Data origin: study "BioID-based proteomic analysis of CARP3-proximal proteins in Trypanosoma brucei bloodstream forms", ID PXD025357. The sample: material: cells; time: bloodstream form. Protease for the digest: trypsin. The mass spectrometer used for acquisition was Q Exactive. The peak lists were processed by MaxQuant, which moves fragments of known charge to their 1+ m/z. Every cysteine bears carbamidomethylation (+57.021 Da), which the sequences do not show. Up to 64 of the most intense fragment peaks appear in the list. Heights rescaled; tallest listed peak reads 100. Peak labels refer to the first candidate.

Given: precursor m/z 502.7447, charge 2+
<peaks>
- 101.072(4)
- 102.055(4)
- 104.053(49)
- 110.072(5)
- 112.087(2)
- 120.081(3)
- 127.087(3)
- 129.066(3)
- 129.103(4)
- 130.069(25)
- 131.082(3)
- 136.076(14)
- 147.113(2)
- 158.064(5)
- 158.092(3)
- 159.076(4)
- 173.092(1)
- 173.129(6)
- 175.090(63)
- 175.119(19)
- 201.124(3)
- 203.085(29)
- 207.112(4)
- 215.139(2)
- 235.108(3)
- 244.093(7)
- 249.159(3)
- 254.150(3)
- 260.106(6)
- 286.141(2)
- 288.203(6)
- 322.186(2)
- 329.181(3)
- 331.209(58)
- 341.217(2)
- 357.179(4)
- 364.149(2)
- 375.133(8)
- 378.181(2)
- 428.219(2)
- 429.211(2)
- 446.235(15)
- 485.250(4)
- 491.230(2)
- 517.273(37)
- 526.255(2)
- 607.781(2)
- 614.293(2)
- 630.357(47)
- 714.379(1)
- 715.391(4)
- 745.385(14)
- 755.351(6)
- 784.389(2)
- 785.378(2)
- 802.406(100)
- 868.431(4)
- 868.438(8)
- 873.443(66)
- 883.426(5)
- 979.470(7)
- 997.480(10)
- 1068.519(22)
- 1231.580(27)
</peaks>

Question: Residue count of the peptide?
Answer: Length: 10 residues.

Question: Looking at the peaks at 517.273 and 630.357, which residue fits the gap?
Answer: gap=113.084; residue=leucine or isoleucine (L/I); residue mass=113.084

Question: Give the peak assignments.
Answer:
m/z 175.119: y1 +R
m/z 331.209: y3 +GV
m/z 446.235: y4 +D
m/z 517.273: y5 +A
m/z 630.357: y6 +L
m/z 745.385: y7 +D
m/z 802.406: y8 +G
m/z 873.443: y9 +A
m/z 203.085: b2 +MA
m/z 260.106: b3 +G
m/z 375.133: b4 +D
m/z 158.092: y1-17
m/z 429.211: y4-17
m/z 784.389: y8-18
m/z 785.378: y8-17
m/z 175.090: a2
m/z 101.072: int. AG-28
m/z 129.066: int. AG
m/z 244.093: int. AGD
m/z 286.141: int. GDL
m/z 357.179: int. AGDL
m/z 104.053: imm M
m/z 112.087: imm R-17

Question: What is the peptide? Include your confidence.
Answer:
  MAGDLADGVR	0.99